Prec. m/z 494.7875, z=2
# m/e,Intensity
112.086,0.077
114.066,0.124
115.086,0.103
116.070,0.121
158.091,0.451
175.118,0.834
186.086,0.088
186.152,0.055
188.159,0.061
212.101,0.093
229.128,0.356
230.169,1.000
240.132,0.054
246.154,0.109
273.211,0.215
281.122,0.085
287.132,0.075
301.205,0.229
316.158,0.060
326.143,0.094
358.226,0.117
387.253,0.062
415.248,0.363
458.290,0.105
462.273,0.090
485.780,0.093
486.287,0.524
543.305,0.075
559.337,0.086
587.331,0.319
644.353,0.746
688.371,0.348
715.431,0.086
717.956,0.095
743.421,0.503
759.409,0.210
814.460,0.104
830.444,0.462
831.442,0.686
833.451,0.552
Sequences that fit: {"[+229.1629]-AGGATGVAR": "confident, 99%"}
Mass error: -6.0 ppm; Cleavages seen: 8 of 8; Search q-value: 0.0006; Precursor neutral mass: 987.560 Da
Explained peaks:
ion	m/z
whole tag	230.17
y1	175.12
b6	644.35
b4	486.29
b7	743.42
y1-NH3	158.09
b3	415.25
y2-NH3	229.13
y8	688.37
b5	587.33
b1	301.21
a1	273.21
b2	358.23
y2	246.15
a4	458.29
b8	814.46
prec-H2O(2+)	485.78
internal GGA	186.09
a5	559.34
a7	715.43
immonium R-NH3	112.09
internal GGAT	287.13
a3	387.25

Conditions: Species in the dataset: Mus musculus and Rattus norvegicus. Proteolysis was carried out with trypsin. The data come from Q Exactive HF.